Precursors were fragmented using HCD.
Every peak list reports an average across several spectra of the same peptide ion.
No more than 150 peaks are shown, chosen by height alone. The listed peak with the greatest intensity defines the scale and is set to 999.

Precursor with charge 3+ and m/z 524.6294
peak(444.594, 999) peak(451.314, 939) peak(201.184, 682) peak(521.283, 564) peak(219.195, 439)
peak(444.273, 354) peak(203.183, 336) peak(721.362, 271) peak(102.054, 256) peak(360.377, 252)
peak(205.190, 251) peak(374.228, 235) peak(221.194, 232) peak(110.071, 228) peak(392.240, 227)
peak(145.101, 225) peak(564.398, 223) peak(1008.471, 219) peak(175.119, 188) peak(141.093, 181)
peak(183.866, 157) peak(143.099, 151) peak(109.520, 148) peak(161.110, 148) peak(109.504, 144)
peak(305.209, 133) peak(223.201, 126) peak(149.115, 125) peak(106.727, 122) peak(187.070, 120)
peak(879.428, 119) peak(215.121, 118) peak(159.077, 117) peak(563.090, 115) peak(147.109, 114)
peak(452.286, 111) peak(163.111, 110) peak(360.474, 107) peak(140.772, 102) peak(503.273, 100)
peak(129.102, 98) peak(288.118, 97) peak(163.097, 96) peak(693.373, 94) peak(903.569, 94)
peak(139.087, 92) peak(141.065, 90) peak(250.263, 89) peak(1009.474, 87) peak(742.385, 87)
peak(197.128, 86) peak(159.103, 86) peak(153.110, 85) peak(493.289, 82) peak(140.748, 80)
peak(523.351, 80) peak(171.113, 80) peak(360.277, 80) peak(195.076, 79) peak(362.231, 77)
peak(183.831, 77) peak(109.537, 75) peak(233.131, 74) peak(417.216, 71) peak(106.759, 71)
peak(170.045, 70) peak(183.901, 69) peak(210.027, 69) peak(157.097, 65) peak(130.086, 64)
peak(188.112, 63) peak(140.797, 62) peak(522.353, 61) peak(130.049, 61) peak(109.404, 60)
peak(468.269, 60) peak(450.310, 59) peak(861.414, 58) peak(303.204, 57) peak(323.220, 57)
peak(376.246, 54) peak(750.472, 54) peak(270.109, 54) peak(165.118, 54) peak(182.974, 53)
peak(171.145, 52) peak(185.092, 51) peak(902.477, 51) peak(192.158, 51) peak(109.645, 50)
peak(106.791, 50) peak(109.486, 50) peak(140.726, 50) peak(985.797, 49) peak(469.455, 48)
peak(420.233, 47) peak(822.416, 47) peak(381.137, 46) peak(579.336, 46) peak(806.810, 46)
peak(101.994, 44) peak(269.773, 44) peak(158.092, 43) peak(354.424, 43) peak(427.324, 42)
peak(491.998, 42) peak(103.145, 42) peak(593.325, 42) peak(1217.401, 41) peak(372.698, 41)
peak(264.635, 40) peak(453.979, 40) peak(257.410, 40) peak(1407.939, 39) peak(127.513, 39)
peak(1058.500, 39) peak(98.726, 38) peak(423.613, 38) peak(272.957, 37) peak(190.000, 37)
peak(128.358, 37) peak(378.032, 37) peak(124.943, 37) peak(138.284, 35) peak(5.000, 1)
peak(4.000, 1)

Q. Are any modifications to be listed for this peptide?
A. Yes, it has an iTRAQ 8-plex tag on the N-terminus, deamidation on Q2 and an iTRAQ 8-plex tag on K9.

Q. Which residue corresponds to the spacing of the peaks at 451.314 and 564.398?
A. The match is leucine or isoleucine (L/I): gap 113.084, residue mass 113.084.

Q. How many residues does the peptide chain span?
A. 9 residues.

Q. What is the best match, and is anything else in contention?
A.
1. [+304.2054]-SQ[+0.9840]AETGEIK[+304.2054] (almost certain, 99%)

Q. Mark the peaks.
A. 102.054 (E immonium), 270.109 (internal ETG-18), 288.118 (internal ETG), 305.209 (whole tag), 392.240 (b1), 451.314 (y1), 493.289 (a2), 503.273 (b2-18), 521.283 (b2), 564.398 (y2), 693.373 (a4), 721.362 (b4), 822.416 (b5), 861.414 (b6-18), 879.428 (b6), 1008.471 (b7), 1009.474 (b7 13C)

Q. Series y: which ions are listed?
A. y1 and y2.

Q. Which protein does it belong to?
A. Ribulose bisphosphate carboxylase large chain (rbcL, O03042), residues 228 to 236.